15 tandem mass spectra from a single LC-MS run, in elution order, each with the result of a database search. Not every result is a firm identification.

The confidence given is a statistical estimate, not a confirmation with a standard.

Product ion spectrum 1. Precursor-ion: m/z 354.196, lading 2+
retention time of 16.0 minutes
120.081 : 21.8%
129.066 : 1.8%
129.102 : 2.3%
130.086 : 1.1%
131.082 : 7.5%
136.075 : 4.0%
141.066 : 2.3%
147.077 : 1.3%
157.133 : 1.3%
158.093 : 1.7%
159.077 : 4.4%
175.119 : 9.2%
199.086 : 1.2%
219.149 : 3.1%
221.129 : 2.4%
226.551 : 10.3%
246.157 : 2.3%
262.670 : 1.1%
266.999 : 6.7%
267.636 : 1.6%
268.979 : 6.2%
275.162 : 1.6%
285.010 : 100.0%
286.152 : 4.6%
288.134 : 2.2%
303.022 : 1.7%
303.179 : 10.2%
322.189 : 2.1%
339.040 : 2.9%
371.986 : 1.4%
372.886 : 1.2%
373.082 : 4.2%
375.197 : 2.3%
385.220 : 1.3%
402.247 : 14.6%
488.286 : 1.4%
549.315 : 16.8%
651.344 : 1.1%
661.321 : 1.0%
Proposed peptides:
  SAFVAGR - long shot
  SAVFAGR - long shot
The peaks leave doubt about the order of one residue pair.
Peak labels, assuming the first: [(120.08, "Imm-F"), (131.08, "a2"), (141.07, "b2-H2O"), (158.09, "y1-NH3"), (159.08, "b2"), (175.12, "y1"), (275.16, "y5++"), (286.15, "y3-NH3"), (288.13, "b3-H2O"), (303.18, "y3"), (385.22, "y4-NH3"), (402.25, "y4"), (549.32, "y5")]

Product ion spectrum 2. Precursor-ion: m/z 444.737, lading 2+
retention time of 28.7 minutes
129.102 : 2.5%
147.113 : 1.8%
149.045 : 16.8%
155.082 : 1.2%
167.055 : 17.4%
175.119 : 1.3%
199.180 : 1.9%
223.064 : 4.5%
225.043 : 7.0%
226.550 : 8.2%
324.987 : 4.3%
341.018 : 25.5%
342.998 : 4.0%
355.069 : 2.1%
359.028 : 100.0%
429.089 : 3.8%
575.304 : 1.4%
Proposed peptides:
  EALDEAIK - very likely
PTMs: none
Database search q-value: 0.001
Order not fixed by the main ion series: E1-L3, D4-I7
Peak labels: [(129.10, "y1-H2O"), (147.11, "y1"), (575.30, "y5")]

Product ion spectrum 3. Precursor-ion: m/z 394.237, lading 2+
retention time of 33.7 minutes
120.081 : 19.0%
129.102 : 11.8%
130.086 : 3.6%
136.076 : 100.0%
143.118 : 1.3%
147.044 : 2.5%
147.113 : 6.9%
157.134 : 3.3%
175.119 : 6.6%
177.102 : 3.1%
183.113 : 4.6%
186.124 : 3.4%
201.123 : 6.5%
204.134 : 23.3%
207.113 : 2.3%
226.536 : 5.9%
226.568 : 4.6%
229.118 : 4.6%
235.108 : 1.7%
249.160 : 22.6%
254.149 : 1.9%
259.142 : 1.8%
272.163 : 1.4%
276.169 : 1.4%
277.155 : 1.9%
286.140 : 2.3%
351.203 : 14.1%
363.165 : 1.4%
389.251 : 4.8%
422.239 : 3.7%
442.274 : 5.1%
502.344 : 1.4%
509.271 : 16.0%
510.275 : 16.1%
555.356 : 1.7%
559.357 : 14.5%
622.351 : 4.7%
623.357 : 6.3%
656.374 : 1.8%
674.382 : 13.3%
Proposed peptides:
  LDGLITR - very likely
PTMs: none
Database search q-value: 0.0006
Order not fixed by the main ion series: none
Peak labels: [(175.12, "y1"), (201.12, "a2"), (229.12, "b2"), (259.14, "y2-NH3"), (276.17, "y2"), (286.14, "b3"), (389.25, "y3"), (559.36, "y5"), (656.37, "y6-H2O"), (674.38, "y6")]

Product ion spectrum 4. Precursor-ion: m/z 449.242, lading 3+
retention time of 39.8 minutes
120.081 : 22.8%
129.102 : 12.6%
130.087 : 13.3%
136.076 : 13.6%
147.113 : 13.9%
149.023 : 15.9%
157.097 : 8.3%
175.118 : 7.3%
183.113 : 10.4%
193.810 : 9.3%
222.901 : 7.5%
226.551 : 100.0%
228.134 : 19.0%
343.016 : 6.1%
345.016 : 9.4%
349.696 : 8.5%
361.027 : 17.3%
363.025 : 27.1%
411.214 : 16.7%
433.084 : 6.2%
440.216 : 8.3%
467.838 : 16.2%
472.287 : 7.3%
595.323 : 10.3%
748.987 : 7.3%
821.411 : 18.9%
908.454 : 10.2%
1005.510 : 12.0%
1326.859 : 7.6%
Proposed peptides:
  LNLPSPEEYRK - near certain
PTMs: none
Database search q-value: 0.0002
Order not fixed by the main ion series: L1-N2, P6-E7, E8-R10
Peak labels: [(129.10, "y1-H2O"), (130.09, "y1-NH3"), (136.08, "Imm-Y"), (147.11, "y1"), (228.13, "b2"), (411.21, "y6++"), (595.32, "y4"), (821.41, "y6"), (908.45, "y7"), (1005.51, "y8")]

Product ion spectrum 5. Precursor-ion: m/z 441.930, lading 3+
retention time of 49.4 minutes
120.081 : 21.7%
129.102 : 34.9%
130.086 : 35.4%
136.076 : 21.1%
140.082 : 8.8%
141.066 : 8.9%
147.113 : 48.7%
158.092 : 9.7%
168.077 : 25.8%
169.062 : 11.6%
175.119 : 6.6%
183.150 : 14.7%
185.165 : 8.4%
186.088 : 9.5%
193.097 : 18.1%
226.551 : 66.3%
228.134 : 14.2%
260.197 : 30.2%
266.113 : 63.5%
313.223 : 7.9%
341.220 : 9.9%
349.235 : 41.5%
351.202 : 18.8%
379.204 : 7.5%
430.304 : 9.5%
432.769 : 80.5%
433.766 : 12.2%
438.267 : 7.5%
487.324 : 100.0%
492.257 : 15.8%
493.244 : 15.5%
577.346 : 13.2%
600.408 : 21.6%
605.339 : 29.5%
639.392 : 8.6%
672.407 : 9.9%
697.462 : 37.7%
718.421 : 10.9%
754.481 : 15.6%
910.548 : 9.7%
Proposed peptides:
  LSNVSAITHIIR - very likely
PTMs: none
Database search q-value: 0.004
Order not fixed by the main ion series: L1-V4, S5-I7, T8-I11
Peak labels: [(158.09, "y1-NH3"), (175.12, "y1"), (639.39, "y5"), (910.55, "y8")]
Probable co-eluting peptide: QGPLGGILK (2+, m/z 441.77): y1 147.11, b2 186.09, y2 260.20, y4 430.30, y5 487.32, y6 600.41, y7 697.46, y8 754.48

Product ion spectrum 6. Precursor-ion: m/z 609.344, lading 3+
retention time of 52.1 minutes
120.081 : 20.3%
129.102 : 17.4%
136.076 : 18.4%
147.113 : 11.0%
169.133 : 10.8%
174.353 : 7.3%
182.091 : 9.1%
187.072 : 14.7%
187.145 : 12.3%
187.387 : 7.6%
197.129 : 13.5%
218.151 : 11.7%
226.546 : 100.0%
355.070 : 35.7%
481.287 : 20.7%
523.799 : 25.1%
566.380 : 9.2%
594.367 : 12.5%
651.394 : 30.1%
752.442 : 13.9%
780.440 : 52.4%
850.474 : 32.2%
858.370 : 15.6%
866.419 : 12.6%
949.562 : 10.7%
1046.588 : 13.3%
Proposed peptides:
  RVPAGLGEPVFDKLEAK - very likely
PTMs: none
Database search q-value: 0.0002
Order not fixed by the main ion series: R1-G5, P9-V10, F11-E15
Peak labels: [(120.08, "b2-NH3++"), (129.10, "y1-H2O"), (147.11, "y1"), (169.13, "int(VP-CO)"), (187.07, "int(GE)"), (197.13, "int(VP)"), (218.15, "y2"), (481.29, "b5"), (523.80, "y9++"), (566.38, "a6"), (594.37, "b6"), (651.39, "b7"), (752.44, "a8"), (780.44, "b8"), (850.47, "y7"), (1046.59, "y9")]

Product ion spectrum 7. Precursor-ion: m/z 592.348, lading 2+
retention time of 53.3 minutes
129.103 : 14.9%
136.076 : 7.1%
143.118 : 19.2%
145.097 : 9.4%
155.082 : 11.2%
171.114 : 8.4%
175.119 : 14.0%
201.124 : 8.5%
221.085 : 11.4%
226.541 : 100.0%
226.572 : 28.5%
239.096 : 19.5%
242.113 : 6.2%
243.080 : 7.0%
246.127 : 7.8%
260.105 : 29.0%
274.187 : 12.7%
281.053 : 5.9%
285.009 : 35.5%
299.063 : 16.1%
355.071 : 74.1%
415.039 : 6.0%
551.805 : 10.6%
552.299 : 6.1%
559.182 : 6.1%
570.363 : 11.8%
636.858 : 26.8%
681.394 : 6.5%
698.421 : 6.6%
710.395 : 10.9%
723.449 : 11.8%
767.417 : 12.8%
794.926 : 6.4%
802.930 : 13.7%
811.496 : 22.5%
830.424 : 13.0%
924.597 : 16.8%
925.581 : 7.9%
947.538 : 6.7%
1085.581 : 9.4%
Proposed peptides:
  VC[Carbamidomethyl]ILQGPVAVK - very likely
PTMs: carbamidomethylation on C2
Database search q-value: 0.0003
Order not fixed by the main ion series: V1-C2, G6-K11
Peak labels: [(129.10, "y1-H2O"), (260.11, "b2"), (570.36, "y6"), (681.39, "y7-NH3"), (698.42, "y7"), (811.50, "y8"), (924.60, "y9")]

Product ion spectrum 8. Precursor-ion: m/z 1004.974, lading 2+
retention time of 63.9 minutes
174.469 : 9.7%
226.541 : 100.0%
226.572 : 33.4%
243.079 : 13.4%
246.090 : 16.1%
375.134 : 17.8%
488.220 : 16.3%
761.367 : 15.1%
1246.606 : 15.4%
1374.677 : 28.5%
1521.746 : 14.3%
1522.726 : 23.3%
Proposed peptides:
  [Acetyl]-SMNIFGAQATEEKAENAR - toss-up
Peak labels: [(243.08, "b2-H2O"), (375.13, "b3"), (488.22, "b4"), (761.37, "y14++"), (1246.61, "y11"), (1374.68, "y13"), (1521.75, "y14")]

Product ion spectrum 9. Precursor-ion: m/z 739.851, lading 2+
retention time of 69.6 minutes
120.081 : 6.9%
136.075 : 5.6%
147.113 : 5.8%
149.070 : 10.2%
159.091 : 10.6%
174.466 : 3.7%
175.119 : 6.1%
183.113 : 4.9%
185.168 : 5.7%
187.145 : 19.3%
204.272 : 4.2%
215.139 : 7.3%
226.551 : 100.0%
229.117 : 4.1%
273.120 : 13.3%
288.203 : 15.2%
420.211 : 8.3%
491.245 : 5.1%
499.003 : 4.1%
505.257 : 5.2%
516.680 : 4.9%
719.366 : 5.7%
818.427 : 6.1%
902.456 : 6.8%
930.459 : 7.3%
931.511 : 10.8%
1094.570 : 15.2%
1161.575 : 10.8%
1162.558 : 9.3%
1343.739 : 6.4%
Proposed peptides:
  WMSATAEDALDLR - very likely
PTMs: none
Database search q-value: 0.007
Order not fixed by the main ion series: W1-M2, S3-T5, A6-D11
Peak labels: [(159.09, "Imm-W"), (175.12, "y1"), (288.20, "y2"), (902.46, "y8"), (1161.58, "y11")]
Probable co-eluting peptide: TGNLYLVDLAGSEK (2+, m/z 740.39): y1 147.11, b3 273.12, y4 420.21, y5 491.25, y8 818.43, y9 931.51, y10 1094.57

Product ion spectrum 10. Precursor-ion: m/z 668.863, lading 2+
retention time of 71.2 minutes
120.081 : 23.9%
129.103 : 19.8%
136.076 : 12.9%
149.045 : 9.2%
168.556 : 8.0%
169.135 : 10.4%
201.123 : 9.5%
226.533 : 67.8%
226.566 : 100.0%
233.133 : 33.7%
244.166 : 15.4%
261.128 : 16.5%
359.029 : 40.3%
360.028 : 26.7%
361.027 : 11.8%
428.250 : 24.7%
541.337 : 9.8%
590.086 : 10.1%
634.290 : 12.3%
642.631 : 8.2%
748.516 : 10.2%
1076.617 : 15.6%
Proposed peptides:
  M[Oxidation]LSTFSILPSPK - very likely
PTMs: oxidation on M1
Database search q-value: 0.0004
Order not fixed by the main ion series: M1-L2, S3-I7, P9-S10, P11-K12
Peak labels: [(120.08, "Imm-F"), (129.10, "y1-H2O"), (233.13, "a2"), (244.17, "y2"), (261.13, "b2"), (428.25, "y4"), (541.34, "y5")]

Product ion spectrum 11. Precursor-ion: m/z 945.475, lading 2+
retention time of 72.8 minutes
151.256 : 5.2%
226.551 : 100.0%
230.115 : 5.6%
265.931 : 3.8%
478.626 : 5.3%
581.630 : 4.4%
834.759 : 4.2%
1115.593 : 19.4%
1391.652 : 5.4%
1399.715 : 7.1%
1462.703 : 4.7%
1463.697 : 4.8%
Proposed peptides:
  AASVVAM[Oxidation]EPSTLWQLDR - very likely
PTMs: oxidation on M7
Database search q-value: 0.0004
Order not fixed by the main ion series: A1-S3, M7-E8, P9-R17
Peak labels: [(230.12, "b3"), (1115.59, "y9"), (1391.65, "y11"), (1462.70, "y12"), (1463.70, "y12 M+1")]

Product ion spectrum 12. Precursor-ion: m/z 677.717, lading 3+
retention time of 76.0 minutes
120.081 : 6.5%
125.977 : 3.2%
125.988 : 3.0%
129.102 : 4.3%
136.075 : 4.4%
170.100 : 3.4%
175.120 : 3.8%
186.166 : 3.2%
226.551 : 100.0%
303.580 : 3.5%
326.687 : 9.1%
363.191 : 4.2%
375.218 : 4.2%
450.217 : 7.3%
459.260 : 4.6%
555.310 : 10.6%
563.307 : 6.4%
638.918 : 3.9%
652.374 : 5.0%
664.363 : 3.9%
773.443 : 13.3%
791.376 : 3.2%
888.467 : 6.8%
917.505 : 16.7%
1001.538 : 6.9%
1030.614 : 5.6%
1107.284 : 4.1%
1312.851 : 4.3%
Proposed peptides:
  KPSELPPPAILDPLISESK - near certain
PTMs: none
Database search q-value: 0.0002
Order not fixed by the main ion series: K1-L5, P8-A9, P13-L14, E17-K19
Peak labels: [(129.10, "y1-H2O"), (326.69, "b6++"), (363.19, "y3"), (375.22, "b7++"), (450.22, "y4"), (459.26, "b9++"), (555.31, "b5"), (563.31, "y5"), (652.37, "b6"), (773.44, "y7"), (888.47, "y8"), (917.51, "b9"), (1001.54, "y9")]

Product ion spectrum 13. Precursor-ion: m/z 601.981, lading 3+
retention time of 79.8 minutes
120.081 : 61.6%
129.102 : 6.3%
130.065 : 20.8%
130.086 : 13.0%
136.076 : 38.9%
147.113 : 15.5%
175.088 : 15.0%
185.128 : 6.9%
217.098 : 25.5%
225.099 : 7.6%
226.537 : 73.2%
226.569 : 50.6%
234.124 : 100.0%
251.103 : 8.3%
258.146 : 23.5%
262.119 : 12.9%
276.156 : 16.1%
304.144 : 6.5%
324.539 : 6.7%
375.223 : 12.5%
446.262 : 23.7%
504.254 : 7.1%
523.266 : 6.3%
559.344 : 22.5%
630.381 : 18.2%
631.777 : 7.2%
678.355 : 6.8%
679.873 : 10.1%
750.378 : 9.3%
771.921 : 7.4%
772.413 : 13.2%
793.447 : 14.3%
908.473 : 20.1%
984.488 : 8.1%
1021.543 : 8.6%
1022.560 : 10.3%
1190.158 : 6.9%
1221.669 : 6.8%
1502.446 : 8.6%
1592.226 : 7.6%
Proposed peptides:
  NFPSHSLLDYALAVEK - near certain
PTMs: none
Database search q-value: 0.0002
Order not fixed by the main ion series: N1-F2, P3-S4, S6-L7
Peak labels: [(120.08, "Imm-F"), (129.10, "y1-H2O"), (130.09, "y1-NH3"), (136.08, "Imm-Y"), (147.11, "y1"), (185.13, "int(AL)"), (225.10, "int(SH)"), (234.12, "a2"), (258.15, "y2-H2O"), (262.12, "b2"), (276.16, "y2"), (375.22, "y3"), (446.26, "y4"), (559.34, "y5"), (630.38, "y6"), (679.87, "y12++"), (771.92, "y14++"), (793.45, "y7"), (908.47, "y8"), (1021.54, "y9"), (1221.67, "y11")]

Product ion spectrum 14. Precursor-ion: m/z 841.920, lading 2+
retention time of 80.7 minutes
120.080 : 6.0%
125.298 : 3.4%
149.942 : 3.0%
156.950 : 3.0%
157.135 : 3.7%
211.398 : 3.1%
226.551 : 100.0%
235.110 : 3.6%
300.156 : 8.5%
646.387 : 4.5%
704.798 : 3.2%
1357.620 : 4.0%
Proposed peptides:
  LADFSTC[Carbamidomethyl]ELSDALIK - toss-up
Peak labels: [(120.08, "Imm-F"), (157.14, "a2"), (300.16, "b3"), (646.39, "y6")]

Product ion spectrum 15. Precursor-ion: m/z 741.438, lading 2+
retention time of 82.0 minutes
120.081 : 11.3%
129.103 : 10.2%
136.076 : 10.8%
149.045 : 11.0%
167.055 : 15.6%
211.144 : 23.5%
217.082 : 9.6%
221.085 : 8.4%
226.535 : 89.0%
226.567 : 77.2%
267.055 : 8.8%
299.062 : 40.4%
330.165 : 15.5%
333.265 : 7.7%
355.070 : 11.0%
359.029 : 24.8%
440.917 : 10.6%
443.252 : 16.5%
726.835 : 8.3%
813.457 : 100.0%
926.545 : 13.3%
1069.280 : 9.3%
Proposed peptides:
  ISLELIPQGSLVGR - toss-up
Peak labels: [(330.17, "int(SLE)"), (443.25, "b4"), (813.46, "y8"), (926.55, "y9")]

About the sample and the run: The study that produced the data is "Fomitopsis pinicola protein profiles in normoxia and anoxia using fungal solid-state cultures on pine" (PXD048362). organism=Fomitopsis pinicola. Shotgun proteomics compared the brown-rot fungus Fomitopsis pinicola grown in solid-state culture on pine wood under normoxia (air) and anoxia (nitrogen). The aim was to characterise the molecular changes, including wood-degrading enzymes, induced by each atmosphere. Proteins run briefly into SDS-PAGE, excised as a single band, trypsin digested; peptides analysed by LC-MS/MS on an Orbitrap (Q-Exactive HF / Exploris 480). Cleavage enzyme: trypsin. Acquisition was done on Orbitrap Exploris 480.